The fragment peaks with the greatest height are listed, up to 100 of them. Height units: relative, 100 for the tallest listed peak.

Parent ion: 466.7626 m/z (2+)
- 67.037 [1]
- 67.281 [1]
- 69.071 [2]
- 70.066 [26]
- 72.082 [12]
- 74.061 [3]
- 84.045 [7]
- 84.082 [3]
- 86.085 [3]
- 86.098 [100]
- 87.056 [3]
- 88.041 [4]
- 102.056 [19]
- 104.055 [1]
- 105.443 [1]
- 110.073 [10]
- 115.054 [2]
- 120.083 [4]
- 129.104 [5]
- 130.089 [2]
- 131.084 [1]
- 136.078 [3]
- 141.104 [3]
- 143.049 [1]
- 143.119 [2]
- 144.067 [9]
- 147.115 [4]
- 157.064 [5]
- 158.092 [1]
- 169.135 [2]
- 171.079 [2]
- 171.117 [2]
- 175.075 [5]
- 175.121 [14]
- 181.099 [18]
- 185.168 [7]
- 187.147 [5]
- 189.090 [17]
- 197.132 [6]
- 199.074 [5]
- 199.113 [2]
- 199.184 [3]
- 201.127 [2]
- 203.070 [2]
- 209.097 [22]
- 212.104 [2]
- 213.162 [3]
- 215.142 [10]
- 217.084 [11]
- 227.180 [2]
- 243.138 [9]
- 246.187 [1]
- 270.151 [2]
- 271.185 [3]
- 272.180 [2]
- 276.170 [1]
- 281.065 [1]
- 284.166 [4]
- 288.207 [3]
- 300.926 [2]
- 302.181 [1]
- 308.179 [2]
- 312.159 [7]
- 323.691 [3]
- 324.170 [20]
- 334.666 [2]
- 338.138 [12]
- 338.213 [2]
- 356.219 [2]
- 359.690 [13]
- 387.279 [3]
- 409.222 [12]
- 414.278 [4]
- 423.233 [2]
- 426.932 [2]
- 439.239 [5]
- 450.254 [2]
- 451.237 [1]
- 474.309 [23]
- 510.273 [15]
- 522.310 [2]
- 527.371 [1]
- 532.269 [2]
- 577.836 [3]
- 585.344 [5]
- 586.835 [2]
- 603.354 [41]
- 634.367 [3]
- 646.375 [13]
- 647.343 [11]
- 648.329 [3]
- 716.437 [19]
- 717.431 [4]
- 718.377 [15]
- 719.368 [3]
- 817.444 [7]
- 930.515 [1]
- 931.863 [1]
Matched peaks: [(72.082, "immonium V"), (84.045, "immonium E-H2O"), (86.098, "immonium L/I"), (102.056, "a1"), (158.092, "y1-NH3"), (175.121, "y1"), (185.168, "int VL-CO"), (189.090, "a2"), (199.074, "b2-H2O"), (201.127, "int SL"), (213.162, "int VL"), (215.142, "int LE-CO"), (217.084, "b2"), (243.138, "int LE"), (288.207, "y2"), (302.181, "y5++"), (312.159, "b3-H2O"), (387.279, "y3"), (474.309, "y4"), (585.344, "y5-H2O"), (603.354, "y5"), (716.437, "y6")]
Interpretation: ESLESVLR
ID confidence: 99%
Other contenders: n/a
Modified residues: none | Precursor mass error: +14.1 ppm | Cleavages seen: 6 of 7 | Protein: Utrophin (UTRN, P46939) | Species: Homo sapiens | Measured neutral mass: 931.511 Da | Cleavage: one end was not made by the enzyme | Order not shown by the fragments: E1-S2

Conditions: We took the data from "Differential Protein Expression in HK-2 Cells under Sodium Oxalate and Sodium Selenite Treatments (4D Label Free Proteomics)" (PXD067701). The sample was obtained from Homo sapiens. The sample: strain: HK-2; material: cells; treatment: sodium oxalate. Digestion: trypsin. The peptide ions were fragmented by HCD; the mass spectrometer was Q Exactive.